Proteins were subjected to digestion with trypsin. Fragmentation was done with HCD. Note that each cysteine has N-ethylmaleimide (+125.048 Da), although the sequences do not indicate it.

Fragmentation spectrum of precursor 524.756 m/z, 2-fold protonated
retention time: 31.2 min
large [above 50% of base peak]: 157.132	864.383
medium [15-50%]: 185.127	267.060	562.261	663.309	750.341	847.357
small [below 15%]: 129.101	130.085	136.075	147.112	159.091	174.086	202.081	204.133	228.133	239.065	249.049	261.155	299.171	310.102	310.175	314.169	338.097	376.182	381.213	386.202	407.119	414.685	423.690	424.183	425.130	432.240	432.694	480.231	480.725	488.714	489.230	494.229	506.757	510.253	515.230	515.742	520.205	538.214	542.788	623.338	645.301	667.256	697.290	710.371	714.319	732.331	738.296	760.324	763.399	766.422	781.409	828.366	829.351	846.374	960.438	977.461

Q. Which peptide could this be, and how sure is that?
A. ALNSTWDGGK [confident]

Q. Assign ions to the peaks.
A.
- y1, 147.112
- y2, 204.133
- y3, 261.155
- y4, 376.182
- y5, 562.261
- y6, 663.309
- y7, 750.341
- y8, 864.383
- y8++, 432.694
- y9, 977.461
- y9++, 489.230
- b2, 185.127
- b3, 299.171
- b4, 386.202
- y1-H2O, 129.101
- y1-NH3, 130.085
- y6-H2O, 645.301
- y7-H2O, 732.331
- y8-H2O, 846.374
- y8-NH3, 847.357
- y8-H2O++, 423.690
- y8-NH3++, 424.183
- y9-NH3, 960.438
- y9-H2O++, 480.231
- y9-NH3++, 480.725
- a2, 157.132
- p-H2O++, 515.742
- internal NS-CO, 174.086
- internal NS, 202.081
- internal LN, 228.133
- Imm-W, 159.091

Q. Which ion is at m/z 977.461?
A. The signal at m/z 977.461 is annotated y9: the last 9 residues (LNSTWDGGK), charge 1+.

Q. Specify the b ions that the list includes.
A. b2, b3 and b4.

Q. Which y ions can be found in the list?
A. y1, y2, y3, y4, y5, y6, y7, y8 and y9.

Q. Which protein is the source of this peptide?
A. 2-isopropylmalate synthase (RHTO0S_15e04434g, A0A061BF06, Rhodotorula toruloides), residues 525 to 534 (other genes whose proteins hold it: 1).